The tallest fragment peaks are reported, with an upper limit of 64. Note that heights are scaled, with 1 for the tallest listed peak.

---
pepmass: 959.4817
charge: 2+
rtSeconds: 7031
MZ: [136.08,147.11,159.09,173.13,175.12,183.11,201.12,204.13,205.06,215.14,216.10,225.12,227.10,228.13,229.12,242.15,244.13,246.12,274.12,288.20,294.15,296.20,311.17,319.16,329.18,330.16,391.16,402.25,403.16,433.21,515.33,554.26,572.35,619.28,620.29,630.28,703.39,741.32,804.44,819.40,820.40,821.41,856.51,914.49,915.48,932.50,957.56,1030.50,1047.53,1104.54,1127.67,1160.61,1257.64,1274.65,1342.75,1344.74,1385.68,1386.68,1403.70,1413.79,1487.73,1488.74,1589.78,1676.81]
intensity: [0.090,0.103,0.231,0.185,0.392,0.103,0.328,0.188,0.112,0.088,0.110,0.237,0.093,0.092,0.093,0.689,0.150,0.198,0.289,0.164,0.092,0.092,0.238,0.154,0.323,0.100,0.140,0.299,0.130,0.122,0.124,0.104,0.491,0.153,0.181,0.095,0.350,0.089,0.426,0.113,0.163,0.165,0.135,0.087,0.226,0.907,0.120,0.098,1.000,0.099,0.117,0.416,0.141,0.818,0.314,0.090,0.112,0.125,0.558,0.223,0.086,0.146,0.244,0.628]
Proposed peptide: LQSWENLDQTMGLNLR, very strong, 99%
Chemical formula: C82H132N24O27S
Precursor error: +3.9 ppm
Bonds covered: 14 of 15
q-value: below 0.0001
Protein match: Mitotic spindle assembly checkpoint protein MAD1 (Mad1l1, Q9WTX8)
Location: 314-329
Order not fixed by the main ion series: L1-Q2
Peak labels: 175.12 [y1]; 288.20 [y2]; 402.25 [y3]; 515.33 [y4]; 572.35 [y5]; 703.39 [y6]; 804.44 [y7]; 932.50 [y8]; 1047.53 [y9]; 1160.61 [y10]; 1274.65 [y11]; 1403.70 [y12]; 1589.78 [y13]; 1676.81 [y14]; 242.15 [b2]; 329.18 [b3]; 914.49 [y8-H2O]; 915.48 [y8-NH3]; 1030.50 [y9-NH3]; 1257.64 [y11-NH3]; 1385.68 [y12-H2O]; 1386.68 [y12-NH3]; 225.12 [b2-NH3]; 311.17 [b3-H2O]; 741.32 [b6-NH3]; 201.12 [internal-LD-CO]; 216.10 [internal-QS]; 228.13 [internal-NL]; 229.12 [internal-LD]; 246.12 [internal-SW-CO]; 274.12 [internal-SW]; 403.16 [internal-SWE]; 159.09 [immonium W]

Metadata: Material from Mus musculus was analysed. Recorded for this sample: genotype: wild type. The digestion used trypsin. The peptide ions were fragmented by HCD.